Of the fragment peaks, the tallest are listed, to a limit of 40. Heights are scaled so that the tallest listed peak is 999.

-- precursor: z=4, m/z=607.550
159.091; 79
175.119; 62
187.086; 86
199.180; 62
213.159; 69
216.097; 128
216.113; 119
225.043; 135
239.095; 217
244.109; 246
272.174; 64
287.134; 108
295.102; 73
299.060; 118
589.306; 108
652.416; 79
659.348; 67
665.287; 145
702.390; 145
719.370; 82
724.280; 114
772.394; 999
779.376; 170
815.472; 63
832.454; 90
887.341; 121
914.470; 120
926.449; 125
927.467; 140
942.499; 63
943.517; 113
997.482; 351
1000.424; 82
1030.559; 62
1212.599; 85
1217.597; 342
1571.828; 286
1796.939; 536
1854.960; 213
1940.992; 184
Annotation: immonium W at 159.091; y1 at 175.119; a2 at 216.113; b2 at 244.109; y6 at 659.348; y7 at 772.394; y9 at 942.499; y15 at 1571.828; y17 at 1796.939; y19 at 1940.992
Best match: GWAGDSGPQGRP[+15.9949]GVFGLP[+15.9949]GEKGP[+15.9949]R, 35%
Neutral mass: 2426.171 Da

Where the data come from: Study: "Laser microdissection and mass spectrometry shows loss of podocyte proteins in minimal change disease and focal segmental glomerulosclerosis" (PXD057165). In terms of species, the sample is from Homo sapiens. The sample: material: kidney glomeruli (laser-microdissected, FFPE biopsy); clinical group: membranous nephropathy. Cleavage enzyme: trypsin. What were the spectra measured on? Q Exactive.